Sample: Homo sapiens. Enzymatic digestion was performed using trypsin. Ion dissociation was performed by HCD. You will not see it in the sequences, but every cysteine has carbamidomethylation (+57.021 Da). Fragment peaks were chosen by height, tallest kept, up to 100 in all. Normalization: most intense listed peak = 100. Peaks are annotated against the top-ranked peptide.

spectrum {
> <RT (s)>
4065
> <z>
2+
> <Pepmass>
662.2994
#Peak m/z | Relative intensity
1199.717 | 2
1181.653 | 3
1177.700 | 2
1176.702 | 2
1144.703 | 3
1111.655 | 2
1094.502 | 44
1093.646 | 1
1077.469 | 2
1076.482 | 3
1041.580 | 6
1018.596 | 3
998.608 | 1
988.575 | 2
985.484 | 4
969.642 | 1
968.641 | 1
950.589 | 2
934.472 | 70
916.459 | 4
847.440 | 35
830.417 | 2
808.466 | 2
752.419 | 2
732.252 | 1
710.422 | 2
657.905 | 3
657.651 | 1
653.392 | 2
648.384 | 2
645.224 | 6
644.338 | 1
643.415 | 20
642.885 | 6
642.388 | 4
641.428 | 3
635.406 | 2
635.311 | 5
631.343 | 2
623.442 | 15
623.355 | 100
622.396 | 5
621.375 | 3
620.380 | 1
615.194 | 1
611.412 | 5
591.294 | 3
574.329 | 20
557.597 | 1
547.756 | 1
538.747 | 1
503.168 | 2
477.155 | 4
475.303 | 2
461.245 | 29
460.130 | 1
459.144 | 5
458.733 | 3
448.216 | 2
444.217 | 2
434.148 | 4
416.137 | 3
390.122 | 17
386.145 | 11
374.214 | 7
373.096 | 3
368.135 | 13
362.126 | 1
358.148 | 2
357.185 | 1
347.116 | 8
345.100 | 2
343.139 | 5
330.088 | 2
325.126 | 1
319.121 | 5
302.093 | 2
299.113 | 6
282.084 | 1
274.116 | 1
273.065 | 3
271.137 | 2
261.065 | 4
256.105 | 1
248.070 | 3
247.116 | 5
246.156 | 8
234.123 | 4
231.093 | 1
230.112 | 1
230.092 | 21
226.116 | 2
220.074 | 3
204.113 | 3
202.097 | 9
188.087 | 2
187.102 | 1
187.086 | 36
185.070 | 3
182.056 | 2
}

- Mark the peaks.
  246.156 [y2], 374.214 [y3], 461.245 [y4], 574.329 [y5], 847.440 [y7], 934.472 [y8], 1094.502 [y9], 547.756 [y9(2+)], 230.092 [b1], 390.122 [b2], 477.155 [b3], 357.185 [y3-NH3], 444.217 [y4-NH3], 644.338 [y6-NH3], 830.417 [y7-NH3], 916.459 [y8-H2O], 458.733 [y8-H2O(2+)], 1077.469 [y9-NH3], 538.747 [y9-H2O(2+)], 459.144 [b3-H2O], 645.224 [b4-H2O], 732.252 [b5-H2O], 202.097 [a1], 362.126 [a2], 220.074 [internal-CS-CO], 248.070 [internal-CS], 256.105 [internal-SW-H2O], 274.116 [internal-SW], 416.137 [internal-CSW-H2O], 434.148 [internal-CSW], 231.093 [b1 M+1]

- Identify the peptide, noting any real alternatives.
  [+43.0058]-WCSWSLSQAR, probability 0.99

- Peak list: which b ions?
  b1, b2 and b3.

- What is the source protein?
  Amino acid transporter heavy chain SLC3A2 (SLC3A2, P08195), residues 430 to 439.